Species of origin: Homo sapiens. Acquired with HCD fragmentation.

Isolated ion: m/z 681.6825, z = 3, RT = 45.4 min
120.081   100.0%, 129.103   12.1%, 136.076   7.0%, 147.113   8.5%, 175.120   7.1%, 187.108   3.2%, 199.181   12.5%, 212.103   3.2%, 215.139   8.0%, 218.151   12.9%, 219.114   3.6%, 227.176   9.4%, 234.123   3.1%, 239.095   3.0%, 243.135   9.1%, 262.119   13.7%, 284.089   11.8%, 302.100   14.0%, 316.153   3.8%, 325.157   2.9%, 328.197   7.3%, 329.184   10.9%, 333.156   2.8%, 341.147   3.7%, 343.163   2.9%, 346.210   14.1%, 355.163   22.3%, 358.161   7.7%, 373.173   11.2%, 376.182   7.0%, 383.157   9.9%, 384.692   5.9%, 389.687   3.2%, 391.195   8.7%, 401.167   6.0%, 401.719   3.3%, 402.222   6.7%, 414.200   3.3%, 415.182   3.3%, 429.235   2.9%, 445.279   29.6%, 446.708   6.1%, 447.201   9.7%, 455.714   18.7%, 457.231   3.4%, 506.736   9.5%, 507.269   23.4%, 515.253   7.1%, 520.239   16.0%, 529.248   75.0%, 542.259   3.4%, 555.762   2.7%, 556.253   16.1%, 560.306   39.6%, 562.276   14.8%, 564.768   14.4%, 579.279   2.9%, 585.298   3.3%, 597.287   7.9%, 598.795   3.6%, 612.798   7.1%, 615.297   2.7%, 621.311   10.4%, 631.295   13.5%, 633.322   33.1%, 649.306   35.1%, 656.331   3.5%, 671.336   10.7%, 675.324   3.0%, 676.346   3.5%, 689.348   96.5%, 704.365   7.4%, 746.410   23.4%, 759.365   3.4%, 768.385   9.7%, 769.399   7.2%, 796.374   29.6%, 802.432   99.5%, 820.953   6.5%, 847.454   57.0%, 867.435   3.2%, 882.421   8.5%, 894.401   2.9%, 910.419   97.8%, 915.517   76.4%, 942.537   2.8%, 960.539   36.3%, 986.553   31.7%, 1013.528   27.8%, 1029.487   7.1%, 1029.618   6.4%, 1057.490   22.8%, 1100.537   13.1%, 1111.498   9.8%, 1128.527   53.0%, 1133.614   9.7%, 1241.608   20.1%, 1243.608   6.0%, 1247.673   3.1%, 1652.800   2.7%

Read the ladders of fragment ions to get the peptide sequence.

The precursor sits at m/z 681.6825 with charge 3+, so the neutral mass is 2042.026 Da.

y fragments, read from the C-terminus, starting with one water and one proton (19.018):
y1 147.113: +128.095 = K
y2 218.151: +71.038 = A
y3 346.210: +128.059 = Q
y4 445.279: +99.069 = V
y5 560.306: +115.027 = D
y6 689.348: +129.042 = E
y7 802.432: +113.084 = L/I
y8 915.517: +113.085 = L/I
y9 986.553: +71.036 = A
y10 1133.614: +147.061 = F
y11 1247.673: +114.059 = N
MH+ minus the last y ion: 795.36 = a gap, not read here

b series (read from the N-terminus; start 1.007, a proton):
b ion 562.276: +561.269 = a gap, not read here
b ion 649.306: +87.030 = S
b ion 796.374: +147.068 = F
b ion 910.419: +114.045 = N
b ion 1057.490: +147.071 = F
b ion 1128.527: +71.037 = A
b ion 1241.608: +113.081 = L/I

These steps get as far as [gap 561.269]SFNFALLEDVQAK, leaving the gaps open. Mass does not tell L from I, so L stands for either.

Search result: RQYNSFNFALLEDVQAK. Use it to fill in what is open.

RQYN accounts for the 561.269 gap (calc. 561.266).
Total: 2042.022 Da calculated, 2042.026 Da from the precursor.

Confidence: secure, 99%
Explained peaks:
120.081 imm F
129.103 y1-H2O
136.076 imm Y
147.113 y1
199.181 internal LL-CO
215.139 internal LE-CO
218.151 y2
219.114 internal FA
227.176 internal LL
234.123 internal FN-CO
243.135 internal LE
262.119 internal FN
316.153 b5-H2O++
325.157 b5++
328.197 y3-H2O
329.184 y3-NH3
333.156 internal NFA
343.163 internal DVQ
346.210 y3
358.161 internal LED
389.687 b6-H2O++
401.719 y7++
414.200 internal DVQA
445.279 y4
446.708 b7-H2O++
447.201 b7-NH3++
455.714 b7++
457.231 internal LEDV
520.239 b8-H2O++
529.248 b8++
555.762 b9-H2O++
556.253 b9-NH3++
560.306 y5
562.276 b4
564.768 b9++
612.798 b10-NH3++
621.311 b10++
631.295 b5-H2O
649.306 b5
671.336 y6-H2O
689.348 y6
768.385 a6
796.374 b6
802.432 y7
882.421 a7
910.419 b7
915.517 y8
986.553 y9
1029.487 a8
1057.490 b8
1100.537 a9
1111.498 b9-NH3
1128.527 b9
1133.614 y10
1241.608 b10
1247.673 y11